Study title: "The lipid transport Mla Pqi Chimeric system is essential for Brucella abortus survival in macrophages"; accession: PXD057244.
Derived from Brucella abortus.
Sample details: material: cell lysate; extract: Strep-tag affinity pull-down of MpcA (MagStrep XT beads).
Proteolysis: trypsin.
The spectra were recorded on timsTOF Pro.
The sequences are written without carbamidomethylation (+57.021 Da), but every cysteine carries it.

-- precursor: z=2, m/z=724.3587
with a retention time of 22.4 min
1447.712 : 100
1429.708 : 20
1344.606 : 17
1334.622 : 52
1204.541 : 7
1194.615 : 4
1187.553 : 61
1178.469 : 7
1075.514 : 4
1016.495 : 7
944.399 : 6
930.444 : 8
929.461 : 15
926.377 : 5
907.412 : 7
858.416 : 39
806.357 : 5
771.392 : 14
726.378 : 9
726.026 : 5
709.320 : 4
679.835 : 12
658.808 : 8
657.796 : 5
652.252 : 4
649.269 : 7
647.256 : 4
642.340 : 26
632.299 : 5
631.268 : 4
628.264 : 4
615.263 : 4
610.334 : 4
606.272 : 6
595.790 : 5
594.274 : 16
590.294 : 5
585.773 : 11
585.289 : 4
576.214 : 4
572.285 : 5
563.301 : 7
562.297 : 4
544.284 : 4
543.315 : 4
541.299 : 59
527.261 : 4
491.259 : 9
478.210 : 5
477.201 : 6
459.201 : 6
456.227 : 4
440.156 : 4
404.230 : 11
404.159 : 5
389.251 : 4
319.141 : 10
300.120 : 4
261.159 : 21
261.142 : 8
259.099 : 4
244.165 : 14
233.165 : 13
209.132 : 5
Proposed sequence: LFGGGSASETPAEPK - 0.99
PTMs: none; Formula: C63H98N16O23; Theoretical neutral mass: 1446.6991 Da; Mass error: +2.6 ppm; Share of listed intensity explained: 67%; Species: Brucella abortus; Precursor neutral mass: 1446.703 Da; Residues the ladder does not order: P11-A12, P14-K15
Peak annotations: 244.165 y2, 541.299 y5, 642.340 y6, 771.392 y7, 858.416 y8, 929.461 y9, 1016.495 y10, 1187.553 y13, 594.274 y13(2+), 1334.622 y14, 261.159 b2, 590.294 b7, 806.357 b9, 907.412 b10, 1075.514 b12, 1204.541 b13, 456.227 y9-H2O(2+), 585.773 y13-NH3(2+), 658.808 y14-H2O(2+), 572.285 b7-H2O, 233.165 a2, 562.297 a7, 1447.712 precursor, 319.141 int FGGG